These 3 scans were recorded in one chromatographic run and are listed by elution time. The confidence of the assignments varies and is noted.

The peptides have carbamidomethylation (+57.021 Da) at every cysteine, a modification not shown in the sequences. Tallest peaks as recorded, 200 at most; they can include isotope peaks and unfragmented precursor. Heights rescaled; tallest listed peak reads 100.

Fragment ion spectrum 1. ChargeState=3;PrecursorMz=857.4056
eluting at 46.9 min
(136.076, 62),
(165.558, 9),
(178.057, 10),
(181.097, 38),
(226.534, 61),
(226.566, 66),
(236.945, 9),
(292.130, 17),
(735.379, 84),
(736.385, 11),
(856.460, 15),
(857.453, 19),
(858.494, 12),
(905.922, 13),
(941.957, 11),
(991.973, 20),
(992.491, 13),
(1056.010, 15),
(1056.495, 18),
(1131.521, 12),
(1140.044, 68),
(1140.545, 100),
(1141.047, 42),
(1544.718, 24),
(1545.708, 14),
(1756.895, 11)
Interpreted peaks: 735.379 = y7; 905.922 = y17^2; 991.973 = y19^2 +TA; 1056.010 = y20^2 +Q; 1140.044 = y22^2 +PA; 292.130 = b2 +YQ; 1131.521 = y22-17^2; 136.076 = imm. Y; 736.385 = y7 M+1; 1140.545 = y22^2 M+1; 1141.047 = y22^2 M+2
Plausible peptides:
- YQPAQTAGGNRGQEYVDPFTGASR - 0.60

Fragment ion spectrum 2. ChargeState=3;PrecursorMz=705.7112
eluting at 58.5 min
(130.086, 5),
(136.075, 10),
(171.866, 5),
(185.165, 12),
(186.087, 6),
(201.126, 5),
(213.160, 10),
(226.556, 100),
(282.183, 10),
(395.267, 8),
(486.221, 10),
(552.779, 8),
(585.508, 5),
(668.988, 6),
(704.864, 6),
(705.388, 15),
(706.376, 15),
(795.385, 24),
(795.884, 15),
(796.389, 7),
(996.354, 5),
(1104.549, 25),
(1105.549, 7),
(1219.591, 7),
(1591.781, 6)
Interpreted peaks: 1104.549 = y9; 552.779 = y9^2; 1219.591 = y10 +D; 795.385 = y14^2; 213.160 = b2 +LV; 282.183 = b3-18; 395.267 = b4-18; 185.165 = a2; 486.221 = internal-PSSVD; 795.884 = y14^2 M+1; 796.389 = y14^2 M+2; 1105.549 = y9 M+1
Plausible peptides:
- LVSLIPSSVDPQHNEVQPR - 0.60

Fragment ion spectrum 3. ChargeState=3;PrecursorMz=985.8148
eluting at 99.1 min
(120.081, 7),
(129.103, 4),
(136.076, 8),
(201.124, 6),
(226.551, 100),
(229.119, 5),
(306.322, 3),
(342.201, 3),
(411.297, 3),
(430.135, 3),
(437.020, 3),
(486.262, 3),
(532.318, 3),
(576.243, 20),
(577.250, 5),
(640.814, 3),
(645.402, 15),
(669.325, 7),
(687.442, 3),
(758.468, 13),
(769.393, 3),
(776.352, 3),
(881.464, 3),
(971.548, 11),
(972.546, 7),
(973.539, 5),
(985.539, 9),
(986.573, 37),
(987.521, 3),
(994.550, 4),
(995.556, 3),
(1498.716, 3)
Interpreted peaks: 576.243 = y5; 776.352 = y7 +SI; 229.119 = b2 +DL; 342.201 = b3 +I; 129.103 = y1-18; 201.124 = a2; 136.076 = imm. Y; 577.250 = y5 M+1
Plausible peptides:
- DLIADSIEAVTLAQYYDANISIPGCDK - 0.60

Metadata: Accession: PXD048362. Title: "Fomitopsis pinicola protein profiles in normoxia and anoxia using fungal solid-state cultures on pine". Source organism: Fomitopsis pinicola. Protease used: trypsin. Analysis was carried out on Orbitrap Exploris 480.